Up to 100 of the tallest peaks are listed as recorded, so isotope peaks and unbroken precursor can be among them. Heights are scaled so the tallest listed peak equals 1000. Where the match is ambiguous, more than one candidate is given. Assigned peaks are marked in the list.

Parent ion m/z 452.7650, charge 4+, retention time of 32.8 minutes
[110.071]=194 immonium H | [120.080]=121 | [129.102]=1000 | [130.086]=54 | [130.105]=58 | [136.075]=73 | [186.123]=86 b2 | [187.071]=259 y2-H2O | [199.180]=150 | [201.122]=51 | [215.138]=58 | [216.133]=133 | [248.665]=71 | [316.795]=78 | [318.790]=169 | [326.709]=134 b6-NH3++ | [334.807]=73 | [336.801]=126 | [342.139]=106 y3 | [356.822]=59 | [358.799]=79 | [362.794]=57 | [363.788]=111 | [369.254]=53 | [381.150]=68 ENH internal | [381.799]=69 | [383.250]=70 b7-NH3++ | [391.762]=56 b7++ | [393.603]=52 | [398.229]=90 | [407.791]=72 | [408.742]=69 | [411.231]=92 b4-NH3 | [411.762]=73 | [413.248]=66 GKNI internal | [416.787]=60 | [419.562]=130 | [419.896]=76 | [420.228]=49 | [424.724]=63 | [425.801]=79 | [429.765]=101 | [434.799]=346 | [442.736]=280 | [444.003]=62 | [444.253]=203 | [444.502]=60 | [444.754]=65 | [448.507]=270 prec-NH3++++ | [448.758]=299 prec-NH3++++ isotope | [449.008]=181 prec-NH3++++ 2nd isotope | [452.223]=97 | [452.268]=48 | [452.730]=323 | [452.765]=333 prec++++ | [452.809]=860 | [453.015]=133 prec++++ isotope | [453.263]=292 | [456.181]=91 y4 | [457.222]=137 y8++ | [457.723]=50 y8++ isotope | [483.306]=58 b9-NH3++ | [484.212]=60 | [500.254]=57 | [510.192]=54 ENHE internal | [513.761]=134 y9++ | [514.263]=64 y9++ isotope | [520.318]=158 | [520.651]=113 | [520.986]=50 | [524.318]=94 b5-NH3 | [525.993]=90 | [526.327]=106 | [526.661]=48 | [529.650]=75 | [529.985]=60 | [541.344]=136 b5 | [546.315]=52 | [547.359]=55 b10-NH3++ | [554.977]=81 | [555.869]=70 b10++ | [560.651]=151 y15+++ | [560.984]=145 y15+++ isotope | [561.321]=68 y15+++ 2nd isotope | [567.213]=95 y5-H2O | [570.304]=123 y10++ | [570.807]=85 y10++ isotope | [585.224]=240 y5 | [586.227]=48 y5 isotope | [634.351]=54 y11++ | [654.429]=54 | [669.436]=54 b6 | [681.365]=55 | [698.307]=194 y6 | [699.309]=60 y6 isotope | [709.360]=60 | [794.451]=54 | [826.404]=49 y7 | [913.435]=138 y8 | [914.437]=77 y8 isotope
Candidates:
  KGKNIKIISKIENHEG (secure, 99%)
PTMs: none | Formula: C79H138N24O24 | Bond coverage: 11 of 15 | Measured neutral mass: 1807.031 Da | Order taken from the database: K3-I5, H14-G16

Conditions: This sample is of Homo sapiens origin. Was there a digestion step? No, the peptides were measured without protease treatment. For these measurements the instrument was LTQ Orbitrap and fragmentation was done by HCD.